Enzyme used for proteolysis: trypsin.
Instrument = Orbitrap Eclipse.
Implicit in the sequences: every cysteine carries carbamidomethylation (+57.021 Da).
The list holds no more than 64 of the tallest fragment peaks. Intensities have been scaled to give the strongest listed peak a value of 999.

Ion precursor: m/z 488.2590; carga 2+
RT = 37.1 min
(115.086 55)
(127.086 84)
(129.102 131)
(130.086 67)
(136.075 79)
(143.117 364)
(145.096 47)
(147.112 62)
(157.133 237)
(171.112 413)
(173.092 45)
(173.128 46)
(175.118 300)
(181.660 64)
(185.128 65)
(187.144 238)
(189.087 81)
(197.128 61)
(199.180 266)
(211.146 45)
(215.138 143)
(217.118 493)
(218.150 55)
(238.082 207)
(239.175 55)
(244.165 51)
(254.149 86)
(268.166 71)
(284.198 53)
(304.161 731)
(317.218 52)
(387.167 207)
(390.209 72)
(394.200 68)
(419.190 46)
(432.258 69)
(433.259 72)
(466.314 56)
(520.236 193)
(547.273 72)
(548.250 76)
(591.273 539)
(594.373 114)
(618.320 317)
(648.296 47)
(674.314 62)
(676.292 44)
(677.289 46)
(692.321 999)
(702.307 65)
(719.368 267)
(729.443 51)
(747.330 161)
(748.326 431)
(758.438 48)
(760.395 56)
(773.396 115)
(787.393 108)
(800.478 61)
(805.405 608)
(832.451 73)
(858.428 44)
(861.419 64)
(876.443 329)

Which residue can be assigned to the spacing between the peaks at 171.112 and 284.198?
Taking the difference yields 113.086, in agreement with leucine or isoleucine (L/I), residue mass 113.084.

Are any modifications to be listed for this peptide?
No, nothing to report.

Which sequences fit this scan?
{"VALTATDER": "near certain, 99%"}

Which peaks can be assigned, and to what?
a(2) at 143.117, TA-CO internal at 145.096, AL-CO internal at 157.133, b(2) at 171.112, TA internal at 173.092, y(1) at 175.118, AL internal at 185.128, LT-CO internal at 187.144, LT-H2O internal at 197.128, LT internal at 215.138, b(3) at 284.198, y(2) at 304.161, y(7)-H2O 2+ at 394.200, y(3) at 419.190, y(4) at 520.236, y(5) at 591.273, y(6)-H2O at 674.314, y(6) at 692.321, y(7)-H2O at 787.393, y(7) at 805.405, y(8)-H2O at 858.428, y(8) at 876.443

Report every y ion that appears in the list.
y1, y2, y3, y4, y5, y6, y7 and y8.